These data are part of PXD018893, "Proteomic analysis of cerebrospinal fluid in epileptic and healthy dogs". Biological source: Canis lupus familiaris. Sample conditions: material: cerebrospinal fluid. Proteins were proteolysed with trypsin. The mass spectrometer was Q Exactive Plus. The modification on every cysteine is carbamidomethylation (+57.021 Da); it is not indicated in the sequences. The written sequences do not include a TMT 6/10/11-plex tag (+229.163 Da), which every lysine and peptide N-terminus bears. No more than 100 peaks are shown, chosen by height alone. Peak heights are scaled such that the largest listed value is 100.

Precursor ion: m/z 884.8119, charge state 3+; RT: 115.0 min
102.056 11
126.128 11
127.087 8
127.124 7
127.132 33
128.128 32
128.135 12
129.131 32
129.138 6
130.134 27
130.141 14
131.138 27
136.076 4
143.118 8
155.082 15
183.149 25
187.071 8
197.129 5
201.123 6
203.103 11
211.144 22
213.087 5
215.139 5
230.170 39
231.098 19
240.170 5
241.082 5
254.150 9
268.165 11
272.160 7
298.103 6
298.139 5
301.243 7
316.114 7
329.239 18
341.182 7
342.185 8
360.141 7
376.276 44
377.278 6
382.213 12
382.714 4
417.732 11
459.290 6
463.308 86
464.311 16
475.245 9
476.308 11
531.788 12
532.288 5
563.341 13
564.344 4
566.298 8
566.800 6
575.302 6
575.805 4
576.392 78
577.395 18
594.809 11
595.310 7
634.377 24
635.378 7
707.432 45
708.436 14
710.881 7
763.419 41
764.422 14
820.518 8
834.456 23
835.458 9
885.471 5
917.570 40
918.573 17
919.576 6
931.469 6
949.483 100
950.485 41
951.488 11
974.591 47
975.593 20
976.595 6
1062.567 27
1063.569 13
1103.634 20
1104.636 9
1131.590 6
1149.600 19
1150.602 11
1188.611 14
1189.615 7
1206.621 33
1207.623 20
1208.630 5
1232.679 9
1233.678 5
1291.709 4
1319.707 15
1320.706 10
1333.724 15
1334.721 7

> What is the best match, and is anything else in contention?
VFSAEADLSGITEEGPLMLSK (99%)

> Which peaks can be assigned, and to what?
376.276	y1
463.308	y2
576.392	y3
707.432	y4
820.518	y5
917.570	y6
459.290	y6^2+
974.591	y7
1103.634	y8
1232.679	y9
1333.724	y10
329.239	b1
476.308	b2
563.341	b3
634.377	b4
763.419	b5
834.456	b6
949.483	b7
1062.567	b8
1149.600	b9
1206.621	b10
1319.707	b11
931.469	b7-18
1131.590	b9-18
1188.611	b10-18
301.243	a1
1291.709	a11
127.087	int. GP-28
155.082	int. GP
183.149	int. PL-28
187.071	int. AD
197.129	int. IT-18
201.123	int. LS
203.103	int. TE-28
211.144	int. PL
213.087	int. TE-18
215.139	int. IT
231.098	int. TE
254.150	int. GIT-18
268.165	int. GPL
272.160	int. GIT
298.103	int. EAD-18
316.114	int. EAD
342.185	int. PLM
360.141	int. TEE
102.056	immonium E
230.170	tag ion
126.128	tag reporter
127.124	tag reporter
127.132	tag reporter
128.128	tag reporter
128.135	tag reporter
129.131	tag reporter
129.138	tag reporter
130.134	tag reporter
130.141	tag reporter
131.138	tag reporter
377.278	y1 isotope
464.311	y2 isotope
564.344	b3 isotope
577.395	y3 isotope
635.378	b4 isotope
708.436	y4 isotope
764.422	b5 isotope
835.458	b6 isotope
918.573	y6 isotope
919.576	y6 2nd isotope
950.485	b7 isotope
951.488	b7 2nd isotope
975.593	y7 isotope
976.595	y7 2nd isotope
1063.569	b8 isotope
1104.636	y8 isotope
1150.602	b9 isotope
1189.615	b10-18 isotope
1207.623	b10 isotope
1208.630	b10 2nd isotope
1233.678	y9 isotope
1320.706	b11 isotope
1334.721	y10 isotope

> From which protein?
Serpin family A member 11 (A0A8C0MU33), residues 423 to 443 (shared; other genes: 4).